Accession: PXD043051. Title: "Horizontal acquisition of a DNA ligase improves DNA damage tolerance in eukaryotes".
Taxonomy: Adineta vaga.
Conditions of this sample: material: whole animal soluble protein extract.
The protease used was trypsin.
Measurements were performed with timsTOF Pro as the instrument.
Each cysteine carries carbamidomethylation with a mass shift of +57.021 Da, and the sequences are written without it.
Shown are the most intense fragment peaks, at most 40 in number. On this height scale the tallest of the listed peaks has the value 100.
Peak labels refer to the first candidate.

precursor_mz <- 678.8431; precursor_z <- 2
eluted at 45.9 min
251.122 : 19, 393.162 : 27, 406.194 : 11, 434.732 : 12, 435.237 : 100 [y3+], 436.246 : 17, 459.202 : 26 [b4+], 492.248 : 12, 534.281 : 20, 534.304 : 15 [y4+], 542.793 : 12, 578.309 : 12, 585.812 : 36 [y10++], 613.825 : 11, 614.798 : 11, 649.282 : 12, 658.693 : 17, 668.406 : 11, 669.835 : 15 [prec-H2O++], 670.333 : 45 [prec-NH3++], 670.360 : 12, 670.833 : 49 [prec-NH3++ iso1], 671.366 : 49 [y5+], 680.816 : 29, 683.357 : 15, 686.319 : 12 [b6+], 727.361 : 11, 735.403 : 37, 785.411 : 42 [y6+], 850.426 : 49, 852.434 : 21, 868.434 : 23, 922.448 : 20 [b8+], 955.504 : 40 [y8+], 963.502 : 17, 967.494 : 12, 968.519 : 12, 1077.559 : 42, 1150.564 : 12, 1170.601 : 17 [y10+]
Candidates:
1. WSQGINHVPYR (99%)
Modifications: none; Formula: C62H89N19O16; Monoisotopic mass: 1355.6735 Da; Error: -1.3 ppm; Matched intensity: 49%; Precursor neutral mass: 1355.672 Da